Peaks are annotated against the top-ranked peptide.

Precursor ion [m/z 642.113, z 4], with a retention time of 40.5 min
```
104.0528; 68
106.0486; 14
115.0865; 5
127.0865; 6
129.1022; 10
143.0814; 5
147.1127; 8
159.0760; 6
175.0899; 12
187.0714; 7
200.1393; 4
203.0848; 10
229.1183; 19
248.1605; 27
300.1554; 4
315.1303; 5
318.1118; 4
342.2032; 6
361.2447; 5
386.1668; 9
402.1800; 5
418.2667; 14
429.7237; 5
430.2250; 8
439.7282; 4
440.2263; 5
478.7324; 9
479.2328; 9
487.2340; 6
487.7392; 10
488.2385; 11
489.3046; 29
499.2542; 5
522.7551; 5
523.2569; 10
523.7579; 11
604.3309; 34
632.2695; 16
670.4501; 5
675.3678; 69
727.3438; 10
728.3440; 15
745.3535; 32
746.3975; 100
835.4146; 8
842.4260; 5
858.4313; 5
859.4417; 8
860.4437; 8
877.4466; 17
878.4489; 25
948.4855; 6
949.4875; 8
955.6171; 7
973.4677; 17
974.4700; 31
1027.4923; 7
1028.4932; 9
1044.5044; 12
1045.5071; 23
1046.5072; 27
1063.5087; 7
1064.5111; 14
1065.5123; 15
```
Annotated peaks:
y1-H2O 129.1022
b15 2+ 835.4146
y1 147.1127
b17 2+ 948.4855
y6 670.4501
Suggested sequence: KVNTYLPNHDTSGLEILILSPLK (prob. 0.60)

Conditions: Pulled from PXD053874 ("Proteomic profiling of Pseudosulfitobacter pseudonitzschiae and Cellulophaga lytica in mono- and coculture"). Species listed for the study: Cellulophaga lytica and Pseudosulfitobacter pseudonitzschiae. Sample conditions: material: cells from agar colonies; medium: RMAR agar (1.2% agar). Digested with trypsin. Tandem mass spectra were obtained on Orbitrap Exploris 480 by means of HCD fragmentation.